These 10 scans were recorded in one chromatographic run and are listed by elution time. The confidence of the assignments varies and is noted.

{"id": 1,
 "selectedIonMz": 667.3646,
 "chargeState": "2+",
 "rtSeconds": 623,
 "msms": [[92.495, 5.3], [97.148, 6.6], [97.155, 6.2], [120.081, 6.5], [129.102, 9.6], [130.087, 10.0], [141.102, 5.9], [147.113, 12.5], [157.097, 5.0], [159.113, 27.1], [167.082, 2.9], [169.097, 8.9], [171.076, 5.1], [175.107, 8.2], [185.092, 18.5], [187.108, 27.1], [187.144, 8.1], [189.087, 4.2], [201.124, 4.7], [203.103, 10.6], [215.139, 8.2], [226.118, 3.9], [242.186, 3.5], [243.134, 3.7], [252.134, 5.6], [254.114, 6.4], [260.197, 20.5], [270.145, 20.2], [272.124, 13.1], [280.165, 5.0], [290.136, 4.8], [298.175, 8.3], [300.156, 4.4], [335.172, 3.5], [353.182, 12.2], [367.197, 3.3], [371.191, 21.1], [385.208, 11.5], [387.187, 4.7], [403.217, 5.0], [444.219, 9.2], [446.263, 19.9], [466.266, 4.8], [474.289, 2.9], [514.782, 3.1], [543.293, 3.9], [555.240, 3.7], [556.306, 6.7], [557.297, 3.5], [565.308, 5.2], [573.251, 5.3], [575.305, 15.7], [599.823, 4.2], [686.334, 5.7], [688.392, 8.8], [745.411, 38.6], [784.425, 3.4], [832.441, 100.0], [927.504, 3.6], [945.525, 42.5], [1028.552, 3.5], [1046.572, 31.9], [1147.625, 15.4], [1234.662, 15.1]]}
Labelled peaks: nothing assigned
Top candidate: not identified
Observed mass: 1332.715 Da

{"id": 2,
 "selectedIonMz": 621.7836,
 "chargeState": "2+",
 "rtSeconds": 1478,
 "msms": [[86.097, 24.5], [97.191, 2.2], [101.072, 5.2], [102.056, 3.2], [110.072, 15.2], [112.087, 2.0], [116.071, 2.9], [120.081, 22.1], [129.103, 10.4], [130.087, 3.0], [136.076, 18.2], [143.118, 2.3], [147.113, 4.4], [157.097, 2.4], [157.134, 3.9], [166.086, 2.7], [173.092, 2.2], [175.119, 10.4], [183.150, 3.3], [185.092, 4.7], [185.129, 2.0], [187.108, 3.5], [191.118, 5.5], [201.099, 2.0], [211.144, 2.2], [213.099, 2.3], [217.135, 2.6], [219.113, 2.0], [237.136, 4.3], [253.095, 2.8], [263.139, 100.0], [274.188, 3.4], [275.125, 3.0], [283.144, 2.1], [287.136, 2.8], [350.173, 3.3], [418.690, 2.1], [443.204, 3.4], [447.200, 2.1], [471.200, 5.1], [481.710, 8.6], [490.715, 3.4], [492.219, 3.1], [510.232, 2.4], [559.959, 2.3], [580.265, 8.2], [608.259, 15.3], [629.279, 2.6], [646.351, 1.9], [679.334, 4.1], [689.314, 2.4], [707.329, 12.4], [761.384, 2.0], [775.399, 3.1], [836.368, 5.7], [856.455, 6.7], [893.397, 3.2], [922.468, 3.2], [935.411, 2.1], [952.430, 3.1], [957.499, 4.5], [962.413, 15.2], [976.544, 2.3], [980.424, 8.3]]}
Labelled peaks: {"y2": 263.139, "immonium F": 120.081, "b5": 608.259, "b9-H2O": 962.413, "immonium H": 110.072, "b6": 707.329, "b9-H2O++": 481.710, "b9": 980.424, "a5": 580.265, "b7": 836.368, "a2": 191.118, "b4": 471.200, "int. SP": 185.092, "int. HV": 237.136, "a6": 679.334, "b9++": 490.715, "a4": 443.204, "y3": 350.173, "b8": 893.397, "immonium E": 102.056, "a9": 952.430, "int. HH": 275.125, "int. DH": 253.095, "y1": 166.086, "b6-H2O": 689.314, "int. SP-CO": 157.097, "b7++": 418.690, "b8++": 447.200, "b2": 219.113, "b2-H2O": 201.099}
Top candidate: FADHHVEGSPF 0.99
Protein: Calponin-homology (CH) domain-containing protein (HERILL_LOCUS7323, A0A7R8UQY8) | Location: 1890-1900 | Observed mass: 1241.553 Da

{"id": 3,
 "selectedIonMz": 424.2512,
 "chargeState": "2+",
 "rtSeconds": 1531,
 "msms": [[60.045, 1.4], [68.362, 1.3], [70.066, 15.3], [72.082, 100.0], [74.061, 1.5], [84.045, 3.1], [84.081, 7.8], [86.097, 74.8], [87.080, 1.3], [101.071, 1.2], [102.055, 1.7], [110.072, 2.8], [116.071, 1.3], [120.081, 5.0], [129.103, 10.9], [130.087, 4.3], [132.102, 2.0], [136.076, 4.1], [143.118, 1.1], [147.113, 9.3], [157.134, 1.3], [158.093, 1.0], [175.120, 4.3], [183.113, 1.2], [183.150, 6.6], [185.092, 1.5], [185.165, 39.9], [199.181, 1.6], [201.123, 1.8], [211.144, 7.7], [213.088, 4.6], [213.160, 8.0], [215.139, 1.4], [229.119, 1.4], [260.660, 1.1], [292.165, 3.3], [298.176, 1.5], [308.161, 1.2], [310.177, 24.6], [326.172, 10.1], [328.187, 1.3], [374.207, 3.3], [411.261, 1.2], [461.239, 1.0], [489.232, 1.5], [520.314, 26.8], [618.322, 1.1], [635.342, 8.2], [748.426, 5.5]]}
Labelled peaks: {"immonium V": 72.082, "immonium L/I": 86.097, "a2": 185.165, "y4": 520.314, "y2": 310.177, "immonium P": 70.066, "y1-H2O": 129.103, "int. LDP": 326.172, "y1": 147.113, "y5": 635.342, "b2": 213.160, "immonium K-NH3": 84.081, "int. PI": 211.144, "int. PI-CO": 183.150, "y6": 748.426, "int. DP": 213.088, "y1-NH3": 130.087, "immonium Y": 136.076, "int. PIY": 374.207, "y2-H2O": 292.165, "int. LD-CO": 201.123, "int. DP-CO": 185.092, "int. DPIY": 489.232, "int. LD": 229.119, "b3": 328.187, "y4++": 260.660}
Top candidate: VLDPIYK 0.95
Protein: Translational elongation factor-2 (D0UNG6) | Location: 272-278 | Observed mass: 846.488 Da

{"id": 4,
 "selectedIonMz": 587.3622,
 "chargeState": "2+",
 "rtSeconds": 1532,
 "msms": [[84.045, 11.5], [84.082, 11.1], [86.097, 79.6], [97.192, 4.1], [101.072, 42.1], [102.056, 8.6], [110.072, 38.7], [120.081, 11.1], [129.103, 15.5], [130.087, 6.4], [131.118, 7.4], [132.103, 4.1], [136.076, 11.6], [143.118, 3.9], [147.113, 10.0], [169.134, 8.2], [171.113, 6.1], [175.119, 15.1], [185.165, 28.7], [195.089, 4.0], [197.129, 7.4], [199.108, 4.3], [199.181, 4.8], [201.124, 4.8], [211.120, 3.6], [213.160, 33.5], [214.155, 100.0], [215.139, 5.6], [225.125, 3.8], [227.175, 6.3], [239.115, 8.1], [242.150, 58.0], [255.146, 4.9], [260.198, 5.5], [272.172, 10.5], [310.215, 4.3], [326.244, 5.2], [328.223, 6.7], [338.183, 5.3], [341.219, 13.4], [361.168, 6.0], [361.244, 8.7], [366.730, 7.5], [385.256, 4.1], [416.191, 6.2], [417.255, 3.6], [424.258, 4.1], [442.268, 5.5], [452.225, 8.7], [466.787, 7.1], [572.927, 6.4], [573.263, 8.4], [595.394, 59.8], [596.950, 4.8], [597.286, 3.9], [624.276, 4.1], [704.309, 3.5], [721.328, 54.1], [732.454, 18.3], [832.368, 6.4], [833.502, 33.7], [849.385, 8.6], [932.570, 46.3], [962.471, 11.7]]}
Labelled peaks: {"a2": 214.155, "immonium L/I": 86.097, "y5": 595.394, "b2": 242.150, "y8": 932.570, "a1": 101.072, "immonium H": 110.072, "y7": 833.502, "int. IV": 213.160, "int. IV-CO": 185.165, "y6": 732.454, "y1": 175.119, "b3": 341.219, "y2": 272.172, "int. TH": 239.115, "y6++": 366.730, "y8++": 466.787, "int. LL": 227.175, "b4": 442.268, "int. VTH": 338.183, "y2-NH3": 255.146, "int. VT": 201.124, "int. LL-CO": 199.181, "y3": 385.256, "b4-H2O": 424.258, "int. TH-CO": 211.120, "y7++": 417.255}
Top candidate: [Carbamidomethyl]-AIVTHPLLPR 0.70; else another sequence or form 0.30
Observed mass: 1172.710 Da

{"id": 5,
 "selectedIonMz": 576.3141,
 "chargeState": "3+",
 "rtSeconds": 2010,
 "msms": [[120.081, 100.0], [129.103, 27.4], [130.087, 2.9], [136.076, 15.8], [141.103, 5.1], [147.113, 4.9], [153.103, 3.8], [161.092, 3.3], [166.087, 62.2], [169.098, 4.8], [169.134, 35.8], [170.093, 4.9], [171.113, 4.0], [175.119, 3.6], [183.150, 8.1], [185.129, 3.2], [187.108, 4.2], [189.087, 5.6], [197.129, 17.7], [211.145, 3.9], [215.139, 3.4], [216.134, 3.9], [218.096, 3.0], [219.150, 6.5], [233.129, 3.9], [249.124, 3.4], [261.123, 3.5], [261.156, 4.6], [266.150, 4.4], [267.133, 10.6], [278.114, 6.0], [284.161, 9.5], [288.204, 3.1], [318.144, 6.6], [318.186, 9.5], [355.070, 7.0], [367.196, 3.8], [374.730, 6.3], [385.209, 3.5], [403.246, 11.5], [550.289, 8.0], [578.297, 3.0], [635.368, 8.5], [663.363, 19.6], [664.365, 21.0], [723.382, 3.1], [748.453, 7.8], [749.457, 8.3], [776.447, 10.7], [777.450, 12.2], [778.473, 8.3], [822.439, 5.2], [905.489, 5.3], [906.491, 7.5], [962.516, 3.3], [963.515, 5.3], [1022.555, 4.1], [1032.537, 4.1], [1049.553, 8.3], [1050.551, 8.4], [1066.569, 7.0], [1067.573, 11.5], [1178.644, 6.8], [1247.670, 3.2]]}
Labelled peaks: {"immonium F": 120.081, "y1": 166.087, "int. PV-CO": 169.134, "b5": 663.363, "int. PV": 197.129, "immonium Y": 136.076, "b3": 403.246, "b6": 776.447, "y2": 267.133, "int. PVS": 284.161, "a5": 635.368, "b9 iso1": 1050.551, "b9": 1049.553, "y5": 550.289, "a6": 748.453, "a2": 219.150, "int. ST": 189.087, "b7": 905.489, "y8": 822.439, "int. VS-H2O": 169.098, "int. PVS-H2O": 266.150, "int. VS": 187.108, "int. SK": 216.134, "int. PY-CO": 233.129, "int. PVST": 385.209, "int. PY": 261.123, "y2-H2O": 249.124, "b8": 962.516, "int. ST-CO": 161.092}
Top candidate: VFRPYLEGSKPVSTF 0.99
Protein: Vitellogenin A (VgA, A0A1L5LBJ0) | Location: 144-158 | Observed mass: 1725.920 Da

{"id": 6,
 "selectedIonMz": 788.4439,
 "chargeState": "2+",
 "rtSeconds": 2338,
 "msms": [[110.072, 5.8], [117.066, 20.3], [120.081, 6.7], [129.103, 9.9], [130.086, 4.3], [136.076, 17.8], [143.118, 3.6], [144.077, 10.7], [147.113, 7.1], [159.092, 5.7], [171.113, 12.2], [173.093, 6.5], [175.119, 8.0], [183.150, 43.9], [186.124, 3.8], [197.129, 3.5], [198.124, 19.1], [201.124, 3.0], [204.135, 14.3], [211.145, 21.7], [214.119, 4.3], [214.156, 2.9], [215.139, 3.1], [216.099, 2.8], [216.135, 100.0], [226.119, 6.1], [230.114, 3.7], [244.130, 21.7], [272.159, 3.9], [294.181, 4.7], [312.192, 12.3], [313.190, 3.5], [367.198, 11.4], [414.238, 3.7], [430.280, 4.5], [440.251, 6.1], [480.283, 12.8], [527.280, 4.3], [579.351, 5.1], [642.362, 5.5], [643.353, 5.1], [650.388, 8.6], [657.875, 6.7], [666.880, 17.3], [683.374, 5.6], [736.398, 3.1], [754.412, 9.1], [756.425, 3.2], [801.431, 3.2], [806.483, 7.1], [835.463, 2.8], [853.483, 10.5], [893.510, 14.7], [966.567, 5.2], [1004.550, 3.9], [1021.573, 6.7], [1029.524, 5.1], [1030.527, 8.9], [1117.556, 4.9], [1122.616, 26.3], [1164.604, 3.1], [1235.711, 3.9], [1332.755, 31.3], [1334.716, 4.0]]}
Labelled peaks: {"a2": 216.135, "int. PI-CO": 183.150, "y13": 1332.755, "y11": 1122.616, "b2": 244.130, "int. PI": 211.145, "a1": 117.066, "immonium Y": 136.076, "y13++": 666.880, "y9": 893.510, "y2": 204.135, "y4": 480.283, "int. PIT": 312.192, "int. VA": 171.113, "y3": 367.198, "y1-H2O": 129.103, "y6": 650.388, "y8": 806.483, "y1": 147.113, "y13-H2O++": 657.875, "y10": 1021.573, "int. PITQ": 440.251, "b2-H2O": 226.119, "b6": 683.374, "y5": 579.351, "int. PIT-H2O": 294.181, "y1-NH3": 130.086, "int. PITQS": 527.280, "y12": 1235.711, "y10-NH3": 1004.550, "y2-H2O": 186.124, "int. TQ": 230.114, "int. VA-CO": 143.118, "int. VP": 197.129, "a3": 313.190, "int. IT": 215.139, "int. QS": 216.099}
Top candidate: [Carbamidomethyl]-SVPITQSGVAVLYGK 0.70; else another sequence or form 0.30
Observed mass: 1574.873 Da

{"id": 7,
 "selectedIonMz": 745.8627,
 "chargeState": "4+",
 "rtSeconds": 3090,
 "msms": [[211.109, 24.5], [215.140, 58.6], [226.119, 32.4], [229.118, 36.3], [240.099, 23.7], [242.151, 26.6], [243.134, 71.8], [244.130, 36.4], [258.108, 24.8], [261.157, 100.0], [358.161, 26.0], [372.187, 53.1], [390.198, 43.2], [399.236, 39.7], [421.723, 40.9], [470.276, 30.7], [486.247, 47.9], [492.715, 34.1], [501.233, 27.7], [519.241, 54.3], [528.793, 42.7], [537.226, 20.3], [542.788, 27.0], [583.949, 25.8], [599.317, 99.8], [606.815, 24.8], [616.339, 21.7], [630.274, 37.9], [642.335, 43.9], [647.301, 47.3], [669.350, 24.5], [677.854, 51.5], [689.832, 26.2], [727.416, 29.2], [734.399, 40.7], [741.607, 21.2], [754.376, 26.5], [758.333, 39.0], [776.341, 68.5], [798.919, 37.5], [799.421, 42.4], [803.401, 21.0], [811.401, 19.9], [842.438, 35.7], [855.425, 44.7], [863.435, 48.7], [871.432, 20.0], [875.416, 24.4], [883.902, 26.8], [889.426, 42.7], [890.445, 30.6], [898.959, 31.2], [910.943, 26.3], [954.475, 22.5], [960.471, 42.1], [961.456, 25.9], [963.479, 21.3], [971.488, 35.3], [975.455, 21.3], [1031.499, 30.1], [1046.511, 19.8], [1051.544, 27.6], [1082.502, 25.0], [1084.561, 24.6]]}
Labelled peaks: {"y2": 261.157, "b5": 599.317, "int. LE": 243.134, "y6": 776.341, "int. LE-CO": 215.140, "y4": 519.241, "y3-H2O": 372.187, "b12++": 677.854, "b8++": 486.247, "y5": 647.301, "b11++": 642.335, "y3": 390.198, "y7": 889.426, "b14++ iso1": 799.421, "y8": 960.471, "b7++": 421.723, "b13++": 734.399, "b3": 399.236, "y6-H2O": 758.333, "y5-NH3": 630.274, "b14++": 798.919, "y2-NH3": 244.130, "b7": 842.438, "b8": 971.488, "b4": 470.276, "y9": 1031.499, "b6": 727.416, "y4-H2O": 501.233, "b9++": 542.788, "int. LQ": 242.151, "b16++": 910.943, "int. DEL": 358.161, "b15+++": 583.949, "int. EQ": 258.108, "b10++": 606.815, "b9": 1084.561, "b12-NH3++": 669.350, "b15++": 875.416, "int. EQ-H2O": 240.099, "b17++": 975.455, "precursor-NH3++++": 741.607, "y7-H2O": 871.432, "b19++": 1046.511}
Top candidate: RLEAEKDELQAALEEAEAALEQEENK + an aluminium ion in place of three protons (+23.958 Da) (site open) 0.90
Observed mass: 2979.422 Da

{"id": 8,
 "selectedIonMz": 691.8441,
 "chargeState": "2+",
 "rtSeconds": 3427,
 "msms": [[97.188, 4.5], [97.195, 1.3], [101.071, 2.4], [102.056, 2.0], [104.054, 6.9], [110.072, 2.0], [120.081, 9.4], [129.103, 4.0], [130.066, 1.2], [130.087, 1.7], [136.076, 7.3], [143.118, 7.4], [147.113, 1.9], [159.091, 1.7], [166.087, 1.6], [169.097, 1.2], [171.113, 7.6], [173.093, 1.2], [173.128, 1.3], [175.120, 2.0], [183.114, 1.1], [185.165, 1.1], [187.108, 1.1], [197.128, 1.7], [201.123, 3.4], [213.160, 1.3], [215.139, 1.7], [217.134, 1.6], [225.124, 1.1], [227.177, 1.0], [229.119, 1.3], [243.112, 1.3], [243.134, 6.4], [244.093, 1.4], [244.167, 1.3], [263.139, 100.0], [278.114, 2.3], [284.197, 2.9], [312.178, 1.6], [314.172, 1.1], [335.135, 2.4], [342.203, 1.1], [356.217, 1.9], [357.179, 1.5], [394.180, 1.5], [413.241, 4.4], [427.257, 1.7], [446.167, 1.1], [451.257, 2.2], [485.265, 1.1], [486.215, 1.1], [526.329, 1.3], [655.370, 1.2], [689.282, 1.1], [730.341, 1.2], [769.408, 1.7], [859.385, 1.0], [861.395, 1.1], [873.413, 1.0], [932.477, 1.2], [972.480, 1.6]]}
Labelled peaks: {"y2": 263.139, "immonium F": 120.081, "b2": 171.113, "a2": 143.118, "immonium Y": 136.076, "immonium M": 104.054, "int. IE": 243.134, "b4": 413.241, "b3": 284.197, "int. NYG": 335.135, "int. NY": 278.114, "immonium E": 102.056, "int. IEL": 356.217, "b7": 769.408, "int. IE-CO": 215.139, "y1": 166.087, "b9-NH3": 972.480, "y3": 394.180, "int. LEN": 357.179, "int. EN": 244.093, "b5": 526.329, "int. VI": 213.160, "b8": 932.477, "b6": 655.370, "int. VI-CO": 185.165, "int. IE-H2O": 225.124, "int. IELE": 485.265, "int. VIE": 342.203}
Top candidate: AVIELENYGMPF 0.99
Observed mass: 1381.674 Da

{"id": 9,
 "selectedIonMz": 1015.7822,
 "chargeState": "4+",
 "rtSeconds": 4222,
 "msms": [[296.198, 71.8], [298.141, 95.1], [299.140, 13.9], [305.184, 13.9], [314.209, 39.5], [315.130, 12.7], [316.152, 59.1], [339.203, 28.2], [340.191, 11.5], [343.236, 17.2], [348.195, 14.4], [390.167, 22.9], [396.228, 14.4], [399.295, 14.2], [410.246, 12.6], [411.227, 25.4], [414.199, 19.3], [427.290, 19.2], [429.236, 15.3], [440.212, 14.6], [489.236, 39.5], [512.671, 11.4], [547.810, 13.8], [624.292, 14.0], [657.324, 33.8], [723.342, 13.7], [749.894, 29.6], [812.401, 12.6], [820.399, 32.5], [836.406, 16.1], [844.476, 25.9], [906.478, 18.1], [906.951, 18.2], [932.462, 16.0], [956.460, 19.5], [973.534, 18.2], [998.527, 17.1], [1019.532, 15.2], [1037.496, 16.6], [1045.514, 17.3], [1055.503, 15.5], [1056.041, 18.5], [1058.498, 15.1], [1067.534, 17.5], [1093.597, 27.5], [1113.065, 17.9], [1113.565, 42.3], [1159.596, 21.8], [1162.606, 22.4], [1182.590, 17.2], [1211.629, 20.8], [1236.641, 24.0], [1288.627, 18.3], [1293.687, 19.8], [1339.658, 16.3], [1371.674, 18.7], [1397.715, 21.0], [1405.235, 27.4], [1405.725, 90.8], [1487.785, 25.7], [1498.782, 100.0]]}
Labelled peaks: {"b3-H2O": 298.141, "y25++ iso1": 1405.725, "int. VTL-H2O": 296.198, "b3": 316.152, "y20++ iso1": 1113.565, "int. VTL": 314.209, "int. PYEV": 489.236, "int. PAPYEV": 657.324, "int. PQL": 339.203, "y10": 1093.597, "y25++": 1405.235, "b4-H2O": 411.227, "int. PYE": 390.167, "y21++": 1162.606, "int. VNAE": 414.199, "y12": 1371.674, "y19++": 1056.041, "y16++": 906.478, "y20++": 1113.065, "y28+++": 1067.534, "b4": 429.236, "int. AYL": 348.195, "y3": 305.184, "int. NAE": 315.130}
Top candidate: DVTLPAPYEVYPQLFVNAEVIQQAYDAYLRGEVGTK via the M+3 peak 0.70; else DVTLPAPYEVYPQLFVN[Deamidated]AEVIQQAYDAYLRGEVGTK via the M+2 peak 0.10; else DVTLPAPYEVYPQ[Deamidated]LFVNAEVIQQAYDAYLRGEVGTK via the M+2 peak 0.05
Observed mass: 4059.100 Da (M+3 peak)

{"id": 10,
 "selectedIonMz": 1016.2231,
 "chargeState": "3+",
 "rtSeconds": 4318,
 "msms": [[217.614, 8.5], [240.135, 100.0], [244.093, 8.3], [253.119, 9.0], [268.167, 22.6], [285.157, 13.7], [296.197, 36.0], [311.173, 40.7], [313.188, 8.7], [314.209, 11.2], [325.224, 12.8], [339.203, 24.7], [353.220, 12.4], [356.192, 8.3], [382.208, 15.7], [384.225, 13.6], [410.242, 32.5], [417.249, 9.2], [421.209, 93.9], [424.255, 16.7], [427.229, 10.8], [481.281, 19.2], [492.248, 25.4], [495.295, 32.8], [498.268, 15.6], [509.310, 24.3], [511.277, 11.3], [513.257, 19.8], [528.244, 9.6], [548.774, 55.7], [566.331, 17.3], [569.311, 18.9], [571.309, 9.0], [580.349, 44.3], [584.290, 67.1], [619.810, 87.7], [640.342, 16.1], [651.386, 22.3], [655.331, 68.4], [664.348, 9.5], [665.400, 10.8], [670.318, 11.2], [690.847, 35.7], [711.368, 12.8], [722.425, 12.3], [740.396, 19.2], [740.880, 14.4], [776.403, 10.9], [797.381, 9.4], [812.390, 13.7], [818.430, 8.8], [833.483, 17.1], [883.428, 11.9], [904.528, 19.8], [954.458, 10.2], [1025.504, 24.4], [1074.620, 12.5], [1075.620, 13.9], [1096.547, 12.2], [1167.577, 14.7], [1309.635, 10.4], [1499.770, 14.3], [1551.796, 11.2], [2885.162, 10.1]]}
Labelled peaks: {"b3": 240.135, "int. AVSY": 421.209, "b7": 580.349, "b4": 311.173, "b5": 410.242, "int. APAV": 339.203, "b6": 509.310, "int. PAV": 268.167, "b8": 651.386, "b9": 722.425, "int. VAAA": 313.188}
Top candidate: AAPAVVAAAPAVRTATLTTVVN[Deamidated]NPGHAVSYR 0.25; else AAPAVVAAAPAVRTATLTTVVNN[Deamidated]PGHAVSYR 0.15; else AAPAVVAAAPAVRTATLTTVVNNPGHAVSYR via the M+1 peak 0.15; else another sequence or form 0.45
Observed mass: 3045.647 Da

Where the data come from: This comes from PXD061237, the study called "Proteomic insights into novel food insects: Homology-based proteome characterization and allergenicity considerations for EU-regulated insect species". Six edible insect species were profiled by nanoflow LC-MS/MS to build homology-based protein databases and detect allergens. The design compares species rather than treatments. Sample conditions: material: dried whole insect powder. The digesting enzyme was trypsin. The data come from Q Exactive HF.